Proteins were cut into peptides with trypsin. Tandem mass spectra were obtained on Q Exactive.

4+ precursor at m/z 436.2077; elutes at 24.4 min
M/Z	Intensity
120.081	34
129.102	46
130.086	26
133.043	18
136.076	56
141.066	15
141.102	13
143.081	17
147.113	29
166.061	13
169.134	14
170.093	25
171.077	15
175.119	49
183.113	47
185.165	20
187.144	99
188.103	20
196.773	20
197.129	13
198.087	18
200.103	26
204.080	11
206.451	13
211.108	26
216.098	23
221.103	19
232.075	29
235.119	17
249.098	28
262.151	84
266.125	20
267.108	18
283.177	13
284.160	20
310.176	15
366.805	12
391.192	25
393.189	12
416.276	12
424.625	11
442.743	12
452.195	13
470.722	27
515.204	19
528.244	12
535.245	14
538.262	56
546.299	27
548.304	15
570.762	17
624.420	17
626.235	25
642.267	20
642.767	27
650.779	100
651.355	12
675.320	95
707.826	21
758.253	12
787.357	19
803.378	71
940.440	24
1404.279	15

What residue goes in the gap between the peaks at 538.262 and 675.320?
Gap of 137.058 observed, consistent with residue mass 137.059 for histidine (H).

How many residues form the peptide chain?
Residue count: 14.

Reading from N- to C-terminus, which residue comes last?
That is arginine (R).

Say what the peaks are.
| m/z | ion |
|---|---|
| 650.779 | y10(2+) |
| 675.320 | y5 |
| 262.151 | y2 |
| 803.378 | y6 |
| 538.262 | y4 |
| 175.119 | y1 |
| 120.081 | F immonium |
| 470.722 | y7(2+) |
| 642.767 | y10-17(2+) isotope |
| 211.108 | b2-17 |
| 391.192 | y3 |
| 940.440 | y7 |
| 642.267 | y10-17(2+) |
| 133.043 | C(cam) immonium |
| 570.762 | y9(2+) |
| 535.245 | y8(2+) |
| 393.189 | y6-18(2+) |

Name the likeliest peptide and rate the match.
LNTIC(cam)AEHQHFESR, high, 99%

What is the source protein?
Unconventional myosin-Ib (myo1b, A0A8C4HEV1), residues 476 to 489.

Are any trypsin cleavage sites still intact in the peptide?
No, none.